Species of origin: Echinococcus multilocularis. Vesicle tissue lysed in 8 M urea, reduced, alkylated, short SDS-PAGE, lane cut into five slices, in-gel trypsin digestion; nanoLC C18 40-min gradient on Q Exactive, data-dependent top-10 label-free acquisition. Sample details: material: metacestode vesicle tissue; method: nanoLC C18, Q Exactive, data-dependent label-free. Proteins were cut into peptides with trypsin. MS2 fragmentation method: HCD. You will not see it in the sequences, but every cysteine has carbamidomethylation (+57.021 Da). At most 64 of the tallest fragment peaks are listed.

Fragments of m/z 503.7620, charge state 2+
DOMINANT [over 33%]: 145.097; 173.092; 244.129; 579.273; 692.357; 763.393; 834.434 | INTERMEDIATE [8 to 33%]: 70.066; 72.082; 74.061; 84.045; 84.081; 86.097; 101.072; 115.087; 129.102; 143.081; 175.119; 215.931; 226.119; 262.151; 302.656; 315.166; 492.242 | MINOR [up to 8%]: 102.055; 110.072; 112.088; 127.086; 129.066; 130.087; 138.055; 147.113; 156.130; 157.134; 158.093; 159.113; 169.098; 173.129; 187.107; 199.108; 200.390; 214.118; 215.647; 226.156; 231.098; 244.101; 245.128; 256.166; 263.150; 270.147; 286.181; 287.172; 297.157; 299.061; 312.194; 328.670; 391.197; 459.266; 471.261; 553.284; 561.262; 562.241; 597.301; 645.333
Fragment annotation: 175.119 y1 | 262.151 y2 | 391.197 y3 | 492.242 y4 | 579.273 y5 | 692.357 y6 | 763.393 y7 | 834.434 y8 | 173.092 b2 | 244.129 b3 | 315.166 b4 | 158.093 y1-NH3 | 245.128 y2-NH3 | 561.262 y5-H2O | 226.119 b3-H2O | 297.157 b4-H2O | 74.061 a1 | 145.097 a2 | 287.172 a4 | 115.087 internal AA-CO | 143.081 internal AA | 214.118 internal AAA | 231.098 internal TE | 256.166 internal AAI | 84.045 immonium E-H2O | 86.097 immonium L/I | 102.055 immonium E | 112.088 immonium R-NH3
Ranking:
* TAAAISTESR [0.99]
Elemental formula: C40H71N13O17; Protein match: Sulfide:quinone oxidoreductase, mitochondrial (EmuJ_001157900, A0A068YGQ7); Position in protein: 375-384; Species: Echinococcus multilocularis; Neutral mass: 1005.509 Da; Order not fixed by the main ion series: T1-A2